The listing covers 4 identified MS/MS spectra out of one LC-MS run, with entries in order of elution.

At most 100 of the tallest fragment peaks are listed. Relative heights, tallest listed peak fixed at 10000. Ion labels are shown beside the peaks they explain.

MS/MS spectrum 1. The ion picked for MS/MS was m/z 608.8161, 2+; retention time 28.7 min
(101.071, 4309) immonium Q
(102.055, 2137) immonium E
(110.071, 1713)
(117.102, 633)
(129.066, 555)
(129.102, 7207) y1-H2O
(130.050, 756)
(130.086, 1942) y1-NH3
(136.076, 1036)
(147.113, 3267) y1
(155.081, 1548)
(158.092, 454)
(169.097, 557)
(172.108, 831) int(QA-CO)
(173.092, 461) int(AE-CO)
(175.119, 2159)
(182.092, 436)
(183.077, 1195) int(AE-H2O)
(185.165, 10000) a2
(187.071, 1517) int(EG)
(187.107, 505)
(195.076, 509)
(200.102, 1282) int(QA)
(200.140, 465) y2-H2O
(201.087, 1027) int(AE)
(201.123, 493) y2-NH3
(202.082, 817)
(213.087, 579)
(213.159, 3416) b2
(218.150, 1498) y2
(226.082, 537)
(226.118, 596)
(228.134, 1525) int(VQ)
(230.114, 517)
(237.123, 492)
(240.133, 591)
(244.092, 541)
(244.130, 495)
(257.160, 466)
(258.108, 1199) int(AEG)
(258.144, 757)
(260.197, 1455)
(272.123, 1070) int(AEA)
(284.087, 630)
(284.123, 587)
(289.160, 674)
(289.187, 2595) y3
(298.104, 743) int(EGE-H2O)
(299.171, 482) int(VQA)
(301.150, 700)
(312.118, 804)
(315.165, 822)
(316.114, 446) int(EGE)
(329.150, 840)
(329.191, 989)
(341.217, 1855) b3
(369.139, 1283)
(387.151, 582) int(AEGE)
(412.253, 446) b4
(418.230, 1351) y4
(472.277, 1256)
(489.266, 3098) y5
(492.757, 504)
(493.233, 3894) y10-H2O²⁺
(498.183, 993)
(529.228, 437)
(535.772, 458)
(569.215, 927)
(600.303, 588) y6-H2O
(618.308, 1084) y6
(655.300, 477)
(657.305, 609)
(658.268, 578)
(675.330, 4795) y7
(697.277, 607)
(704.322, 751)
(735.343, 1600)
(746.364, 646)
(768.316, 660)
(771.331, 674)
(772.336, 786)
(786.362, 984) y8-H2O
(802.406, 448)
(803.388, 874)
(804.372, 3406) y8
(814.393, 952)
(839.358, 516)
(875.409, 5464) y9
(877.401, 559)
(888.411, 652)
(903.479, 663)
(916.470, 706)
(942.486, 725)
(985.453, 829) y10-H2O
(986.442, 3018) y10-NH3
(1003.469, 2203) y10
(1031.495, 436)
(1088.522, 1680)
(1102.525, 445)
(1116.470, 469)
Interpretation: IVQAEGEAEAAK via the M+1 peak [90%]

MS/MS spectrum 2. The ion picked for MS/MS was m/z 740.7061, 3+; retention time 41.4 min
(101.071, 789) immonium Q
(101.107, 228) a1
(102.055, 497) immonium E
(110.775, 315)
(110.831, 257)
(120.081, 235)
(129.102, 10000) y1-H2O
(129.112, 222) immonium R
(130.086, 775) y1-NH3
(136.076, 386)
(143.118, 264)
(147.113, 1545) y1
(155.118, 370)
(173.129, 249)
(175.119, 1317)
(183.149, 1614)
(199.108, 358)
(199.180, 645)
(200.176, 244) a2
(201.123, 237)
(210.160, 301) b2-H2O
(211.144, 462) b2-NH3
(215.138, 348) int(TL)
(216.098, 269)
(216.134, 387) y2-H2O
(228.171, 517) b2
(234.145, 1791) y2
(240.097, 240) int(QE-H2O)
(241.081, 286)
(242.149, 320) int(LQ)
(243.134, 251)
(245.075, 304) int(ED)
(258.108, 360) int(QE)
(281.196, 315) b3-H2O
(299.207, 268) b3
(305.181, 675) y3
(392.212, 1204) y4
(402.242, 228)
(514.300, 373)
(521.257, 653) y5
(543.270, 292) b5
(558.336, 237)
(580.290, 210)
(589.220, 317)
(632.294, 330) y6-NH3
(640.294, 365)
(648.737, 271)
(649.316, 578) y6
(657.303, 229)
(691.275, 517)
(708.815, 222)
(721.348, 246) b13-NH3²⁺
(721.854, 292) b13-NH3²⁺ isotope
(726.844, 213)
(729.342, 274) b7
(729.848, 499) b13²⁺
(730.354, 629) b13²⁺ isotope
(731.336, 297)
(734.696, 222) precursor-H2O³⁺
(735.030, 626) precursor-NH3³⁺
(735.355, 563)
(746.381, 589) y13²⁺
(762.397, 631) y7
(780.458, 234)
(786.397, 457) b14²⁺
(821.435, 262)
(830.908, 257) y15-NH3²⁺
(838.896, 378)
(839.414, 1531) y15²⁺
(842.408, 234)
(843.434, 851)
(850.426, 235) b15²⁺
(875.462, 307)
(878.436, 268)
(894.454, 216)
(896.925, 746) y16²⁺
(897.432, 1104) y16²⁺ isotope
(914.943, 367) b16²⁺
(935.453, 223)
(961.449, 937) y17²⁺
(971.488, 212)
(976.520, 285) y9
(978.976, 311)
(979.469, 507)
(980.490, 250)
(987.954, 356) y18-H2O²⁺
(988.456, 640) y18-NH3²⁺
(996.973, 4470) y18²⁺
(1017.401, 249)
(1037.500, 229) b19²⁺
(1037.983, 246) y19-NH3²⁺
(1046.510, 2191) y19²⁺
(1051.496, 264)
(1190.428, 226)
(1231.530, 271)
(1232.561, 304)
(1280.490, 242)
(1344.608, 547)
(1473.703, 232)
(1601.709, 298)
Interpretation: KVAEDGETREETLLQESASK [99%]
Species: Homo sapiens

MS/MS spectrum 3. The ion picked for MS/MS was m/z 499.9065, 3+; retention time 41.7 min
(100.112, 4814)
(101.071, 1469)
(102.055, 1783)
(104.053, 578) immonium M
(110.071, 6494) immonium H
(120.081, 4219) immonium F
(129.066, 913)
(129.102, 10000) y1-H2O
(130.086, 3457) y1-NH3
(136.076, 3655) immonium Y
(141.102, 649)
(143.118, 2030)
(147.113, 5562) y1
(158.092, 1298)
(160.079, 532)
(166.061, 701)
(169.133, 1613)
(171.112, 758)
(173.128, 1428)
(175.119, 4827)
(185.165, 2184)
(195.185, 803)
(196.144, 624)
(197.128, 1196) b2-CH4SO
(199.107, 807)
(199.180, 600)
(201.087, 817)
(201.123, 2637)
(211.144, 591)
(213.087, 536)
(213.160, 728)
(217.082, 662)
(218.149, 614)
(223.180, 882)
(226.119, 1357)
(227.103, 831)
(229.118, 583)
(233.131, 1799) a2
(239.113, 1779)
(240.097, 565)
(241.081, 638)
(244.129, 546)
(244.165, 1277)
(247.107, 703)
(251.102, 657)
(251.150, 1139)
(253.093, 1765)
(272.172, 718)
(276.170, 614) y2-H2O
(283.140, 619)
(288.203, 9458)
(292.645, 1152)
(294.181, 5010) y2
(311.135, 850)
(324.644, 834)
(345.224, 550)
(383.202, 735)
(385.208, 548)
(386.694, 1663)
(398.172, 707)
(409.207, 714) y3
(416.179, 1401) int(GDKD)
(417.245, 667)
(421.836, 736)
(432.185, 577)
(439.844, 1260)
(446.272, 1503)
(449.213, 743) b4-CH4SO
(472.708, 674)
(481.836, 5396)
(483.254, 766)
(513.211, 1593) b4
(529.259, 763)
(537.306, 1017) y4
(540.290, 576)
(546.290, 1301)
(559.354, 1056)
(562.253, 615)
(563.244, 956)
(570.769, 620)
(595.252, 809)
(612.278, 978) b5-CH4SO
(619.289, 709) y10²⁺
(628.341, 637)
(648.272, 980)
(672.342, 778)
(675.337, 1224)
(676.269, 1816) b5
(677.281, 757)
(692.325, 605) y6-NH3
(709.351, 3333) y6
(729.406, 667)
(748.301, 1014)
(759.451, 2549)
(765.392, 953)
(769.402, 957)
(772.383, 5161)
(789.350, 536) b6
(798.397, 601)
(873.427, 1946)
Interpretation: M[Oxidation]LHDYIGDKDFK [99%]

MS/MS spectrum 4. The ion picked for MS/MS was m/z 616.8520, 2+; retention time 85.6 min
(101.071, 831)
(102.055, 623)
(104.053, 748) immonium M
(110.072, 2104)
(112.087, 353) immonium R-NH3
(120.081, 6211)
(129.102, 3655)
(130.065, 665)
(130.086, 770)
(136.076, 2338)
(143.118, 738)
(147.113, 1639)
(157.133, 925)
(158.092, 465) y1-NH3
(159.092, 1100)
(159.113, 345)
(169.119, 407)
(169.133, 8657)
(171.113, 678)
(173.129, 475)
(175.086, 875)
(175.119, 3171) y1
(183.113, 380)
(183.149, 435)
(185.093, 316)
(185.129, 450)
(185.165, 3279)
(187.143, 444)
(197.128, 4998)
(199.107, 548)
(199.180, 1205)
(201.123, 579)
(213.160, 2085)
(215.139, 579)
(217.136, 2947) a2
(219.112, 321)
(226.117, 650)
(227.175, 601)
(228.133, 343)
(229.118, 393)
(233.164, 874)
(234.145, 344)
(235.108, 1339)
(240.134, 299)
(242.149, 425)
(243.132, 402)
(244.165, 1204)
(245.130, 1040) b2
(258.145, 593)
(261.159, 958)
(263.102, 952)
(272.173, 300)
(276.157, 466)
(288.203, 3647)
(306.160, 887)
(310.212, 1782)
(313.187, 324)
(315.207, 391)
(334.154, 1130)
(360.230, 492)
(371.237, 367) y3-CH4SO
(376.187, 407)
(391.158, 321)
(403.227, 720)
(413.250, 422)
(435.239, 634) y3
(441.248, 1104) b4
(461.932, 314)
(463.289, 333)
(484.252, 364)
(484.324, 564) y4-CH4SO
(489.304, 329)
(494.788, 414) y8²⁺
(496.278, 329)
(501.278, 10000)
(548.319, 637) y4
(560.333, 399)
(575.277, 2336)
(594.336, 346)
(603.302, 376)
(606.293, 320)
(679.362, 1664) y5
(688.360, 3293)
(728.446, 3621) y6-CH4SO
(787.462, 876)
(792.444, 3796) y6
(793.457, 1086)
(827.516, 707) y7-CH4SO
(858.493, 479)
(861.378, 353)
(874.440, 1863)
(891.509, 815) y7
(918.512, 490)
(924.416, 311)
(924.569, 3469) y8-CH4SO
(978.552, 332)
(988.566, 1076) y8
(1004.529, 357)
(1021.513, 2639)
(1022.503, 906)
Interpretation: LMPVIMIIM[Oxidation]R [85%]; or another sequence or form [15%]
Species: Homo sapiens
Likely also present: IVFWLGDDLR (2+), giving b2 213.160, y2 288.203, b3 360.230, y3 403.227, y5 575.277, y6 688.360, y7 874.440, y8 1021.513

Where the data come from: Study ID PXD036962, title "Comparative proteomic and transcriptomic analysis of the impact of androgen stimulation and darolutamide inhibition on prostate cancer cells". Sample from Homo sapiens. The sample: strain: VCaP; material: prostate cancer cell line. Proteins were subjected to digestion with trypsin. Acquired on Q Exactive Plus with HCD.